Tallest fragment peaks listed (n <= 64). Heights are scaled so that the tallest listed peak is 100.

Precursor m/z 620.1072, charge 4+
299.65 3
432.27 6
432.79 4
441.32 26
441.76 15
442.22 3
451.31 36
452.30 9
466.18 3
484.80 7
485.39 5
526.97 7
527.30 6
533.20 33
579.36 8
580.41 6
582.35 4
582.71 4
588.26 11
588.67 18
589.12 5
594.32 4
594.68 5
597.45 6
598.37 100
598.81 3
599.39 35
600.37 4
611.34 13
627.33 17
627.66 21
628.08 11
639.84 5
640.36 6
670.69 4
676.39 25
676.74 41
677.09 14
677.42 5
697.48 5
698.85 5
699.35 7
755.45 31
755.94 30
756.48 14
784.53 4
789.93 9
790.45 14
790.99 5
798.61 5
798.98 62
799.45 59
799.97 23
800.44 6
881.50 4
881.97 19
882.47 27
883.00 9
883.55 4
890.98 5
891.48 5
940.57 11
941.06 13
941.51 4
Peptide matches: {"[TMTpro]-HRLEDIEQALSPSVFK[TMTpro]": "near certain, 99%"}
Calculated monoisotopic mass: 2476.3935 Da; Error: +2.5 ppm; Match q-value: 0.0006; Precursor neutral mass: 2476.400 Da; Order not fixed by the main ion series: H1-A9
Peak annotations:
441.32  y5^2+
451.31  y1
452.30  y1 M+1
533.20  b11^3+
598.37  y2 or b2
627.66  b14^3+
676.74  b15^3+
697.48  y3
698.85  b9^2+
755.45  b10^2+
784.53  y4
789.93  b11-18^2+
798.98  b11^2+
881.50  y5
881.97  b13-18^2+
890.98  b13^2+
940.57  y14^2+ or b14^2+

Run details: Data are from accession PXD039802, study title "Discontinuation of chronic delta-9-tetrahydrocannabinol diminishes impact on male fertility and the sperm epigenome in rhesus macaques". The sample was sourced from Macaca mulatta. The sample: run type: fraction series; material: seminal fluid; mixed conditions: pre-THC, moderate THC, heavy THC and post-discontinuation samples plus pooled reference. The sample was digested using trypsin. What were the spectra measured on? Orbitrap Fusion. The fragment scans are low resolution (about ±0.5 m/z).